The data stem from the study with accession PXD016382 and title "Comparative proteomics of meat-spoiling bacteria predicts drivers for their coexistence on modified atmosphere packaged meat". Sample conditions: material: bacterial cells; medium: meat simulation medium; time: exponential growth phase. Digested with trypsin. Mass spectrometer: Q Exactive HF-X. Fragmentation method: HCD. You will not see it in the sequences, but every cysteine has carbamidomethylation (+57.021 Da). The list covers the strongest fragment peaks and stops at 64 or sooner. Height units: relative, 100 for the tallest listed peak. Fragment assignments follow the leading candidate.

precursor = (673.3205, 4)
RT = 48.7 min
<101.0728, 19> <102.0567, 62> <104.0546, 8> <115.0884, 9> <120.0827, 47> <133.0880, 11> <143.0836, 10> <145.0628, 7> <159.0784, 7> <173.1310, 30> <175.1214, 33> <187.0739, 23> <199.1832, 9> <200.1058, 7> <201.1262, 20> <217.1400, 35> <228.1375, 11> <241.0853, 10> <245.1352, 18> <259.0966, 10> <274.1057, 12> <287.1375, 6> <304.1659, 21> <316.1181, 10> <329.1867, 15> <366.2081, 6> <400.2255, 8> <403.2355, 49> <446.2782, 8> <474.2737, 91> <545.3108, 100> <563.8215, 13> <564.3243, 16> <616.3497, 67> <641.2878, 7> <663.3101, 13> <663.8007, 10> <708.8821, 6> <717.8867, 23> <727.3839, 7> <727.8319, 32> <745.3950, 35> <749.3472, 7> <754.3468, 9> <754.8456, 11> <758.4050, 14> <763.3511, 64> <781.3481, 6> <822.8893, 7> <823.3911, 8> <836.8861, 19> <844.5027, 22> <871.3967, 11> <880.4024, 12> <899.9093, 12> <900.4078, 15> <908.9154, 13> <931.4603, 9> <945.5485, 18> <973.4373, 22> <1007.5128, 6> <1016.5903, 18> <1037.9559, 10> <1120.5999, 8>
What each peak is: y1 (175.1214), y2 (304.1659), y3 (403.2355), y4 (474.2737), y5 (545.3108), y6 (616.3497), y7 (745.3950), y9 (931.4603), b2 (245.1352), b11^2 (663.3101), b12^2 (727.8319), b13^2 (763.3511), b14^2 (836.8861), b15^2 (880.4024), b16^2 (908.9154), b17^2 (973.4373), b18^2 (1037.9559), y2-NH3 (287.1375), y7-H2O (727.3839), b13-H2O^2 (754.3468), b15-H2O^2 (871.3967), b16-H2O^2 (899.9093), b16-NH3^2 (900.4078), a2 (217.1400), internal AA-CO (115.0884), internal AA (143.0836), internal SG (145.0628), internal GE-CO (159.0784), internal GE (187.0739), internal LN (228.1375), internal EE-H2O (241.0853), internal EE (259.0966), internal SGE (274.1057), internal DEA (316.1181), imm E (102.0567), imm M (104.0546), imm F (120.0827), b13-H2O^2 isotope (754.8456)
Best hit: MLFDTHTHLNDEAFSGEEAAAVER (secure)
Modifications: none | Theoretical neutral mass: 2689.2078 Da | Backbone bonds with an ion: 14 of 23 | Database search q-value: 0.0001 | Protein: TatD family deoxyribonuclease (CKN69_09080, A0A2R8A3G0) | Position in protein: 1-24 | Species: Carnobacterium divergens
Likely also present: SLQATGLEVTGIR, charge 2, m/z 672.89; its peaks: b2 (201.1262), b3 (329.1867), b4 (400.2255), y4 (446.2782), y8 (844.5027), y9 (945.5485), y10 (1016.5903)